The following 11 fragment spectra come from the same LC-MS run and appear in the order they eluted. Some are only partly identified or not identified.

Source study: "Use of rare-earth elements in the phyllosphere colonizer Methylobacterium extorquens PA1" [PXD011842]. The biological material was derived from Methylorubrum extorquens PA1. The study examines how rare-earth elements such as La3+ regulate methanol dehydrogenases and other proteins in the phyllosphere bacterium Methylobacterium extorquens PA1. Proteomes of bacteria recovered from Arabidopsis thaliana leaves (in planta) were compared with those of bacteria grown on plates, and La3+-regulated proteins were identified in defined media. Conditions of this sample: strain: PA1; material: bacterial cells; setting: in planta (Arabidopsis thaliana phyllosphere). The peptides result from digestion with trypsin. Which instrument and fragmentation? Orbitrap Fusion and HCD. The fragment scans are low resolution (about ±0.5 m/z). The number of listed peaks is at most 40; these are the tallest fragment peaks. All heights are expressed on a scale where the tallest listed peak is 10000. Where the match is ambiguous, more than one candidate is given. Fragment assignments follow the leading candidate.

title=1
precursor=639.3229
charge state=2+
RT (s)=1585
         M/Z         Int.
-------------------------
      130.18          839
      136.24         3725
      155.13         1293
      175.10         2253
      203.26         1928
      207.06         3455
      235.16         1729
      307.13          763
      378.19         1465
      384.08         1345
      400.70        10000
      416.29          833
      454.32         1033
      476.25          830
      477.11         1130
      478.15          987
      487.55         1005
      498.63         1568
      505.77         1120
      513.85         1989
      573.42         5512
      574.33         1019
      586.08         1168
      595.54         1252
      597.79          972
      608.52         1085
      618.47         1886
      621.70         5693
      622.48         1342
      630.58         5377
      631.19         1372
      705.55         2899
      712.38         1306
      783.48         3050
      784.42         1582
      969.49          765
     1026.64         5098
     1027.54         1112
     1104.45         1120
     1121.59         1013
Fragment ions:
m/z 136.24: Imm-Y
m/z 175.10: y(1)
m/z 207.06: a(2)
m/z 235.16: b(2)
m/z 400.70: y(7)^2+
m/z 476.25: y(4)
m/z 573.42: y(5)
m/z 574.33: y(5) isotope
m/z 630.58: prec-18^2+
m/z 631.19: prec-17^2+
m/z 705.55: b(7)
m/z 712.38: y(6)-17
m/z 783.48: y(7)-17
m/z 969.49: y(9)-17
Candidates:
1. AYGGEARPFGPR	probable, 90%

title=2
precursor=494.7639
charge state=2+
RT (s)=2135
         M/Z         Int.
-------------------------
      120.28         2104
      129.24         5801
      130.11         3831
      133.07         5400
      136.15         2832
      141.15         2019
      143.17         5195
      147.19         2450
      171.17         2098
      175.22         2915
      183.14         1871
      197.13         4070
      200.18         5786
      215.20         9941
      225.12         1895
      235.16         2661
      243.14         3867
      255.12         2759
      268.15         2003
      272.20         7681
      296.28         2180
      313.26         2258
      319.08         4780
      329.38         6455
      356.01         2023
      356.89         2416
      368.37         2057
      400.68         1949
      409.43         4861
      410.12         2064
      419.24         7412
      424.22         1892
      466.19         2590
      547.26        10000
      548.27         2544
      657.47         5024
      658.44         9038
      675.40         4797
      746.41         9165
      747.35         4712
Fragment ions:
m/z 175.22: y(1)
m/z 215.20: a(2)
m/z 225.12: b(2)-18
m/z 243.14: b(2)
m/z 255.12: y(2)-17
m/z 272.20: y(2)
m/z 296.28: b(3)-18
m/z 419.24: y(3)
m/z 424.22: b(4)-18
m/z 547.26: y(4)
m/z 548.27: y(4) isotope
m/z 675.40: y(5)
m/z 746.41: y(6)
m/z 747.35: y(6) isotope
Candidates:
1. ELAQQFPR	secure, 99%

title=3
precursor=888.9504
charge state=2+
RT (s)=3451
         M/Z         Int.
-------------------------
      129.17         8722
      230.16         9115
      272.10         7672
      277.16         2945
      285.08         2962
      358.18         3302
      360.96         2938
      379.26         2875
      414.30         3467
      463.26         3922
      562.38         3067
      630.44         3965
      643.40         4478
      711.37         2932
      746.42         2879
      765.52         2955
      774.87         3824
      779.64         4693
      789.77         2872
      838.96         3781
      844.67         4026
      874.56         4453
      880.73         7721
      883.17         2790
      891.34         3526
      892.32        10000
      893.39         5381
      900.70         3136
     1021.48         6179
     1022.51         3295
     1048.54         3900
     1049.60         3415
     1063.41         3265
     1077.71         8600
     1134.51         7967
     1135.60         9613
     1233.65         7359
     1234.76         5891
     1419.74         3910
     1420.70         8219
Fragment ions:
m/z 230.16: b(2)
m/z 272.10: y(2)
m/z 358.18: b(3)
m/z 630.44: y(5)
m/z 643.40: b(5)
m/z 765.52: y(12)-18^2+
m/z 774.87: y(12)^2+
m/z 892.32: y(7)
m/z 893.39: y(7) isotope
m/z 1021.48: y(8)
m/z 1022.51: y(8) isotope
m/z 1134.51: y(9)
m/z 1233.65: y(10)
m/z 1234.76: y(10) isotope
m/z 1419.74: y(11)
Candidates:
1. TKQWVLEFDQTEPR	secure, 99%

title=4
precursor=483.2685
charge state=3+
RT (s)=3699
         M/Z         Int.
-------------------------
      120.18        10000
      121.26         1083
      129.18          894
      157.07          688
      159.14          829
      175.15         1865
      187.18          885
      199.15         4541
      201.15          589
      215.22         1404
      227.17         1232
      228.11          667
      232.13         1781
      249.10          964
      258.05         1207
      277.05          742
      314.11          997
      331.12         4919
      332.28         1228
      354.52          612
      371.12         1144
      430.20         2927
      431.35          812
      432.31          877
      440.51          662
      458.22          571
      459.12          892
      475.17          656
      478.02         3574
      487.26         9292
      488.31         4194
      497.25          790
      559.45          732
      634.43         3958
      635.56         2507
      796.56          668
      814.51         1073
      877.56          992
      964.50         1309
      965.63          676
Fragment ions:
m/z 120.18: Imm-F
m/z 157.07: y(1)-18
m/z 175.15: y(1)
m/z 199.15: a(2)
m/z 227.17: b(2)
m/z 232.13: y(2)
m/z 331.12: y(3)
m/z 430.20: y(4)
m/z 431.35: y(4) isotope
m/z 487.26: y(5)
m/z 559.45: b(12)^2+
m/z 634.43: y(6)
m/z 796.56: b(9)-18
m/z 814.51: b(9)
m/z 877.56: y(9)
m/z 964.50: y(10)
m/z 965.63: y(10) isotope
Candidates:
1. IITGVSGGEFGVVGR	secure, 99%

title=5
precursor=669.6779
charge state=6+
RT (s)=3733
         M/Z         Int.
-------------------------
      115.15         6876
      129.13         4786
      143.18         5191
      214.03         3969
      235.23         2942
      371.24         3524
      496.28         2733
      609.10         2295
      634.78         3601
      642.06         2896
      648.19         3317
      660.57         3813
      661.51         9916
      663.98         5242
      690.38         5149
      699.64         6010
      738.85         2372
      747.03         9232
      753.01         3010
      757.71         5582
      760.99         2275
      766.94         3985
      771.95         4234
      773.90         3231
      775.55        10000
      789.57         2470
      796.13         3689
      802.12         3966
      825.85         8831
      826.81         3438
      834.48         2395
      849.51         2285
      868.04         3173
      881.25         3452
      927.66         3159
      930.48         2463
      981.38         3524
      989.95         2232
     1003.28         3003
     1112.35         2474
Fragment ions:
m/z 115.15: a(2)
m/z 129.13: y(1)-18
m/z 143.18: b(2)
m/z 214.03: b(3)
m/z 371.24: y(6)^2+
m/z 661.51: b(15)^2+
m/z 699.64: y(12)^2+
m/z 834.48: b(25)^3+
m/z 930.48: y(24)-18^3+
m/z 1003.28: y(26)^3+
m/z 1112.35: y(30)^3+
Candidates:
1. AAAAGPLKGVLGVTDRPNVSIDFNHDPHSSTFHLDQTK	probable, 90%

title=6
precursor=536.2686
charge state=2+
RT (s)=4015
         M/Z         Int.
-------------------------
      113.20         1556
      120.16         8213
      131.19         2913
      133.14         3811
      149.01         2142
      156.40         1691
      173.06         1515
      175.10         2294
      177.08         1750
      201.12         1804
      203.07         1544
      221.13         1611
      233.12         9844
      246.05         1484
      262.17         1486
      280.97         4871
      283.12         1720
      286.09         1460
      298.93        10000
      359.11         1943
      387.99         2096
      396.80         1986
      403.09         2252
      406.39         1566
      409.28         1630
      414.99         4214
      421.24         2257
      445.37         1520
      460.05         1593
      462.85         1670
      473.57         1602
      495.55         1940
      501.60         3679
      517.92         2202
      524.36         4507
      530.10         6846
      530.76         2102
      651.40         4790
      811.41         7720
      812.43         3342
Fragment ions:
m/z 175.10: y(1)
m/z 233.12: a(2)
m/z 262.17: y(2)
m/z 403.09: b(3)-18
m/z 406.39: y(6)^2+
m/z 409.28: y(3)
m/z 421.24: b(3)
m/z 462.85: y(7)^2+
m/z 651.40: y(5)
m/z 811.41: y(6)
m/z 812.43: y(6) isotope
Candidates:
1. FLC[+57.0215]LEFSR	secure, 99%

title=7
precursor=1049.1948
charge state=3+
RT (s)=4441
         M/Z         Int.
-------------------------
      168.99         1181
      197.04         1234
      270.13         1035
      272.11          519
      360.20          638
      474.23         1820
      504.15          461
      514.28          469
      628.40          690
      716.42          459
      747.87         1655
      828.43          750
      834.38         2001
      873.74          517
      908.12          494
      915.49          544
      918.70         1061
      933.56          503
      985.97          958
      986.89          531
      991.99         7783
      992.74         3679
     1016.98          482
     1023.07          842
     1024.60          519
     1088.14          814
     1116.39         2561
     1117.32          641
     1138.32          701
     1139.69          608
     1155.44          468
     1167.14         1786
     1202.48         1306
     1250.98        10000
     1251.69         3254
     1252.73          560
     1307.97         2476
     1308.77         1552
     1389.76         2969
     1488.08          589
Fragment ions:
m/z 270.13: b(3)
m/z 514.28: b(5)-18
m/z 628.40: b(6)-18
m/z 834.38: y(26)^3+
m/z 908.12: y(19)^2+
m/z 915.49: b(9)
m/z 985.97: y(30)-18^3+
m/z 991.99: y(30)^3+
m/z 1023.07: y(21)^2+
m/z 1116.39: y(23)^2+
m/z 1202.48: y(25)^2+ or a(12)
m/z 1250.98: y(26)^2+
m/z 1307.97: y(27)^2+
Candidates:
1. TAPVYNPATGEETGAVALASRDEVEAAVASAK	uncertain, 60%

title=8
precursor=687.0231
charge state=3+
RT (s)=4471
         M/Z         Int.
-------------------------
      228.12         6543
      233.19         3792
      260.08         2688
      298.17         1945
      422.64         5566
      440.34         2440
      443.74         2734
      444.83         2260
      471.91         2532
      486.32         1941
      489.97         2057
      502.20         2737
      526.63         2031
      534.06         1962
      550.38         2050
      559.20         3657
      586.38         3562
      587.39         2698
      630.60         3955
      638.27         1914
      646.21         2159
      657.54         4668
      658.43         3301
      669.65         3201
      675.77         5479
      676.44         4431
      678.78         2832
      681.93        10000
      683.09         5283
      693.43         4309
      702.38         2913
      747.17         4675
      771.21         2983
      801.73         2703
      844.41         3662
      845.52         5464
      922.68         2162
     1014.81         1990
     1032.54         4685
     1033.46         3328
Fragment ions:
m/z 422.64: y(8)^2+
m/z 502.20: y(4)
m/z 526.63: b(10)^2+
m/z 559.20: b(5)
m/z 676.44: b(13)-18^2+
m/z 747.17: y(7)
m/z 771.21: b(7)
m/z 801.73: y(15)^2+
m/z 844.41: y(8)
Candidates:
1. LSQETVLLAPYPGGMPTER	probable, 90%

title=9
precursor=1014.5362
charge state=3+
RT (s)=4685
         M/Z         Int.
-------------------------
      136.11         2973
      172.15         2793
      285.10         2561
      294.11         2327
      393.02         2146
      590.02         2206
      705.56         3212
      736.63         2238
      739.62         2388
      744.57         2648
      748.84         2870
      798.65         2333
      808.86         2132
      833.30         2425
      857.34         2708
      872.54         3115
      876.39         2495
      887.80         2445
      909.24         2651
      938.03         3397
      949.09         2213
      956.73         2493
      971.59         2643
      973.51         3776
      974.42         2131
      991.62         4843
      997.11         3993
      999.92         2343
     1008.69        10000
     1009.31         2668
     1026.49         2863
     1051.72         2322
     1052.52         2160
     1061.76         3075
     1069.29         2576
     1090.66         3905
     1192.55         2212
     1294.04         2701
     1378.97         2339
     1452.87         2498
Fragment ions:
m/z 705.56: y(7)
m/z 744.57: b(7) or y(8)-18
m/z 798.65: b(15)^2+
m/z 872.54: b(8)
m/z 971.59: b(9)
m/z 991.62: y(11)
m/z 1008.69: prec-18^3+
m/z 1026.49: b(19)^2+
m/z 1090.66: y(12)
Candidates:
1. IVAEPM[+15.9949]SQVLGQQVVIENVTGAGGTTGITR	uncertain, 60%

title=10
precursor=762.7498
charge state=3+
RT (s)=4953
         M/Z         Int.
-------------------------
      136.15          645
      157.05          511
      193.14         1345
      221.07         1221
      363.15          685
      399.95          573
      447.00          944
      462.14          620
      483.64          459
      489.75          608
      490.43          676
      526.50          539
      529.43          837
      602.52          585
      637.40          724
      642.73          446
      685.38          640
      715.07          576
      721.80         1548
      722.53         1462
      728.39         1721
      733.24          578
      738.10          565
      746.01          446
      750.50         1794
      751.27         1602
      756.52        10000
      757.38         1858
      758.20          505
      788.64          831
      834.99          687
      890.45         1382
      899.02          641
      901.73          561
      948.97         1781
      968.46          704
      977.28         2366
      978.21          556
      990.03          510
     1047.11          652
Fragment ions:
m/z 136.15: Imm-Y
m/z 193.14: a(2)
m/z 221.07: b(2)
m/z 490.43: b(5)
m/z 602.52: y(6)
m/z 721.80: y(14)^2+
m/z 756.52: prec-18^3+
m/z 788.64: y(8)
m/z 834.99: y(16)^2+
m/z 890.45: y(17)-18^2+ or y(17)-17^2+
m/z 899.02: y(17)^2+
m/z 901.73: y(9)
m/z 948.97: y(18)^2+
m/z 977.28: y(19)^2+
Candidates:
1. GYLGVQVQPVTKDIADGLGLDK	probable, 90%

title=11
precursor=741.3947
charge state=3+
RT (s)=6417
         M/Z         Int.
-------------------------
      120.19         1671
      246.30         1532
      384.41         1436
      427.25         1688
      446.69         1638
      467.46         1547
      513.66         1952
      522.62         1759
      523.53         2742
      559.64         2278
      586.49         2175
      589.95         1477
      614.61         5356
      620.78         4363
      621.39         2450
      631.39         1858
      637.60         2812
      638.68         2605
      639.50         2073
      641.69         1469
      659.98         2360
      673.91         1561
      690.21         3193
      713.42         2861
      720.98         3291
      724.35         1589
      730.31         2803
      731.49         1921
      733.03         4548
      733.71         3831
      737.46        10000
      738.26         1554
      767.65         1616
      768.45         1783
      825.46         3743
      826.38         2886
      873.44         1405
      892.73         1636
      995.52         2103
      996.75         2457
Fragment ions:
m/z 120.19: Imm-F
m/z 246.30: y(2)
m/z 427.25: b(4)
m/z 614.61: b(11)^2+
m/z 621.39: b(6)-18
m/z 767.65: b(7)
m/z 768.45: y(6)
m/z 825.46: y(7)
m/z 995.52: y(9)
Candidates:
1. IANQLVQIAFEGLGMDYIAR	probable, 90%